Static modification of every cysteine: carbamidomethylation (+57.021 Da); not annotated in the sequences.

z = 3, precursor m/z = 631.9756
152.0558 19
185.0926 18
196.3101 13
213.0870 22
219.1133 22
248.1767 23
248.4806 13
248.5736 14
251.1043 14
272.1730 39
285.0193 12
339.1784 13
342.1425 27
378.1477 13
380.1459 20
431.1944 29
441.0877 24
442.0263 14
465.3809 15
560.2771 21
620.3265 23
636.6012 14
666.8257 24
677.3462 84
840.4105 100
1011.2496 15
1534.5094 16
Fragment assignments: [(272.1730, "y2 +PR"), (620.3265, "y5 +PNH"), (677.3462, "y6 +G"), (339.1784, "y6++"), (840.4105, "y7 +Y"), (666.8257, "y11++"), (213.0870, "b2-H2O"), (431.1944, "b4-H2O"), (219.1133, "int(FA)"), (251.1043, "int(YS)"), (380.1459, "int(YSE)")]
Peptide matches:
* ETFAIYSELYGPNHPR, 90%
Modified residues: none | Elemental formula: C87H124N22O26 | Theoretical neutral mass: 1892.9057 Da | Mass error: -0.4 ppm | Share of listed intensity explained: 59% | Backbone bonds with an ion: 5 of 15 | Source protein: Clustered mitochondria protein homolog (clu-1, P34466) | Location: 1140-1155 | Observed mass: 1892.905 Da

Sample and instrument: The sample material stems from Caenorhabditis elegans. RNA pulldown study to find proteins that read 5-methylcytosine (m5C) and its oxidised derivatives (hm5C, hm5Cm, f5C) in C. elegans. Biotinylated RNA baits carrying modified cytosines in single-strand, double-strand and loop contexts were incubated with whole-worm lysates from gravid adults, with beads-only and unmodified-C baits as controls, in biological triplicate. Recorded for this sample: material: whole worm lysate, RNA bait pulldown; time: gravid adult; medium: NGM plates with E. coli HB101. For digestion, trypsin was used. These spectra were measured on Q Exactive. Processing: isotope clusters collapsed and converted to charge 1; other peaks left as measured.